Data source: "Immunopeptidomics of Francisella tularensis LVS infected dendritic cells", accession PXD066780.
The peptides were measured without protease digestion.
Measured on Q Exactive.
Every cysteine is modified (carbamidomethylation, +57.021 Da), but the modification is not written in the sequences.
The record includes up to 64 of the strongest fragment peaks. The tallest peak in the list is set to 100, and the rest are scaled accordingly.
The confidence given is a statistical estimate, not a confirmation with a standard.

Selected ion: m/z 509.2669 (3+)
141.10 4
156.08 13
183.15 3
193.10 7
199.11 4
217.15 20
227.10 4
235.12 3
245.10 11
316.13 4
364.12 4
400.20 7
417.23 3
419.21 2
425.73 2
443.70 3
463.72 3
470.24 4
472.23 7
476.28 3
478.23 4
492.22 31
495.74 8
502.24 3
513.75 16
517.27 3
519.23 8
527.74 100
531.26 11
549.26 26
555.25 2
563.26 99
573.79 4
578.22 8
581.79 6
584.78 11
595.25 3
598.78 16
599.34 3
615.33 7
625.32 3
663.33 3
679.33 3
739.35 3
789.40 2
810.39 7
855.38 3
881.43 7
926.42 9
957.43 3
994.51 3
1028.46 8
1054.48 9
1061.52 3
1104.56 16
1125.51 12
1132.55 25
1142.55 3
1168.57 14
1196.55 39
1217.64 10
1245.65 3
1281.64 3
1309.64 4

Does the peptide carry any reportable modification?
The answer is yes: oxidation on M3.

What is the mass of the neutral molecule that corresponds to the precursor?
In daltons, 1524.779, from (m/z − 1.00728) × 3.

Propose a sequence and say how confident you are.
APM(ox)YYRGAQAAIVV
Confidence: 99%

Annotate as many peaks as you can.
- 141.10: a2
- 217.15: y2
- 245.10: internal PM(ox)
- 316.13: b3
- 463.72: b8^2
- 519.23: b9-NH3^2
- 527.74: b9^2
- 563.26: b10^2
- 598.78: b11^2
- 855.38: b7
- 926.42: b8
- 1054.48: b9
- 1061.52: b10-CH4SO
- 1125.51: b10
- 1132.55: b11-CH4SO
- 1168.57: a11
- 1196.55: b11
- 1245.65: b12-CH4SO
- 1281.64: a12
- 1309.64: b12

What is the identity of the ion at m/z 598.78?
m/z 598.78 is due to b11^2, that is, the first 11 residues (APMYYRGAQAA), charge 2+.